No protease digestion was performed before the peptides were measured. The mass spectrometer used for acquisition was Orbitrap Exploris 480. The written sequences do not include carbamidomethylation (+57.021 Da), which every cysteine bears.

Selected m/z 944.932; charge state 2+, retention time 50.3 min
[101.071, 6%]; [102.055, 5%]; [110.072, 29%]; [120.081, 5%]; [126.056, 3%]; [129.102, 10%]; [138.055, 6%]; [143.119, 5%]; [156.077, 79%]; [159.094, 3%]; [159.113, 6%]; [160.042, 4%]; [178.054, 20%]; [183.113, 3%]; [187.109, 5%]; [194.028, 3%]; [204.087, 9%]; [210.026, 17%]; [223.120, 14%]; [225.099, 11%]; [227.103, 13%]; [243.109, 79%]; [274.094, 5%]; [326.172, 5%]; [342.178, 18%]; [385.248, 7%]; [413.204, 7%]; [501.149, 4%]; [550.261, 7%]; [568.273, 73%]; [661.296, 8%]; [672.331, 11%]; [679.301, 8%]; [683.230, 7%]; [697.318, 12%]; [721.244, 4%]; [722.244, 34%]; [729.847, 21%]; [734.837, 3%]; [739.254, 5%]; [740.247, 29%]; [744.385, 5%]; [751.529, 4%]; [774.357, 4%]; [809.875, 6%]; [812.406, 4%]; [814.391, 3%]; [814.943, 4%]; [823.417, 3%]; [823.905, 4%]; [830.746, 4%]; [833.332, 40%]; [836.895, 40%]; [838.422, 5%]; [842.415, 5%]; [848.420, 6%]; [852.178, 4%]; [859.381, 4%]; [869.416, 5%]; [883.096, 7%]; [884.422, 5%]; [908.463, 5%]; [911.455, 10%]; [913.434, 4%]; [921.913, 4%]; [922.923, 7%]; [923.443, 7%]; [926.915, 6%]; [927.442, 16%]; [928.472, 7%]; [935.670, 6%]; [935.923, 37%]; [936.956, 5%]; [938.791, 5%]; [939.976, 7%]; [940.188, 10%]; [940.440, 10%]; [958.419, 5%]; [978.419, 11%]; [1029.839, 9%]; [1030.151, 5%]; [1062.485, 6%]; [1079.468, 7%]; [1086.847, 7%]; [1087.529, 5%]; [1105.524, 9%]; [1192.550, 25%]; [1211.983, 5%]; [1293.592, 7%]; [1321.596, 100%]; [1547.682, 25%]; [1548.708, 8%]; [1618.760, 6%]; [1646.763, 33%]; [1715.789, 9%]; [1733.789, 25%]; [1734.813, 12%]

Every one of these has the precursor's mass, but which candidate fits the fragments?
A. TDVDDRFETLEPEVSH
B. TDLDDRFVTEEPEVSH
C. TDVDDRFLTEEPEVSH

A, which is TDVDDRFETLEPEVSH. Compare the matched b and y ions: 17 for A, 13 for B and 15 for C.

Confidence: confident, 99%
Peak labels: b11 at 1321.596, y2 at 243.109, y1 at 156.077, y5 at 568.273, y14^2 at 836.895, prec-H2O^2 at 935.923, b14 at 1646.763, immonium H at 110.072, b10 at 1192.550, b15 at 1733.789, b13 at 1547.682, y12^2 at 729.847, y3 at 342.178, int(EP) at 227.103, y6 at 697.318, b8 at 978.419, y11^2 at 672.331, y2-H2O at 225.099, y8 at 911.455, b15-H2O at 1715.789, y6-H2O at 679.301, b11^2 at 661.296, a11 at 1293.592, int(PEVS) at 413.204, b9 at 1079.468, y5-H2O at 550.261, a14 at 1618.760, int(VS-CO) at 159.113, immonium F at 120.081, immonium E at 102.055, int(VS) at 187.109, int(PEV) at 326.172